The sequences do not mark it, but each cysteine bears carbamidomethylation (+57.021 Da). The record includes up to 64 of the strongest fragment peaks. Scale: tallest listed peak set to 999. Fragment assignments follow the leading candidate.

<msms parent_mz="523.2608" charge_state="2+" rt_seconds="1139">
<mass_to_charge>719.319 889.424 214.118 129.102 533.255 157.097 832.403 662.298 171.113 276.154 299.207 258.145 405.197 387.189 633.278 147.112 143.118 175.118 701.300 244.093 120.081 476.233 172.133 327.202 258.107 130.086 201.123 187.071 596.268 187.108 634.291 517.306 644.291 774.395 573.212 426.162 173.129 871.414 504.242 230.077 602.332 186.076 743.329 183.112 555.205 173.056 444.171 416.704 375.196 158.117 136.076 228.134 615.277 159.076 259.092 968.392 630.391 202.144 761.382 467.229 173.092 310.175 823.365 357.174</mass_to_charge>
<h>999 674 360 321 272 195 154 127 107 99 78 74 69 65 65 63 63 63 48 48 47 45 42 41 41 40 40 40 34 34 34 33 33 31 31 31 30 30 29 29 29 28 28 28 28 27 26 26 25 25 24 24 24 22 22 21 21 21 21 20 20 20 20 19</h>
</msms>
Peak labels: 129.10: a1+, 130.09: y1-NH3+, 143.12: internal GL-CO, 147.11: y1+, 157.10: b1+, 159.08: internal GE-CO, 171.11: internal GL, 187.07: internal GE, 214.12: b2+, 228.13: internal GLG, 244.09: internal GEG, 258.11: internal EGA, 258.15: y2-H2O+, 259.09: internal EE, 276.15: y2+, 299.21: a3+, 327.20: b3+, 357.17: internal GLGE, 387.19: y3-H2O+, 405.20: y3+, 416.70: y8++, 476.23: y4+, 533.26: y5+, 644.29: y6-H2O+, 662.30: y6+, 719.32: y7+, 832.40: y8+, 871.41: y9-H2O+, 889.42: y9+
Candidates: {"[Carbamyl]-LGLGEGAEEK": 0.99}
Modifications: carbamylation on the N-terminus; Calculated mass: 1044.5088 Da; Mass error: -1.6 ppm; Matched intensity: 79%; Protein match: Regulator of chromosome condensation (RCC1, P18754); Organism: Homo sapiens; Order not fixed by the main ion series: none

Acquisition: Sample: Homo sapiens. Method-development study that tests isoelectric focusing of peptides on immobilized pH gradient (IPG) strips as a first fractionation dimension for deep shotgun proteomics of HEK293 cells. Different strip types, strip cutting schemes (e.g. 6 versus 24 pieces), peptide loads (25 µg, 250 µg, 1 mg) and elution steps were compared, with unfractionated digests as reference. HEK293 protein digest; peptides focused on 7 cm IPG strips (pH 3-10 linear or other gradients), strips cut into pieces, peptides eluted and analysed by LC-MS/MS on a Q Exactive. The sample: run type: fraction series; strain: HEK293; material: cells; fraction: 03. Enzyme: trypsin. Frag. method: HCD.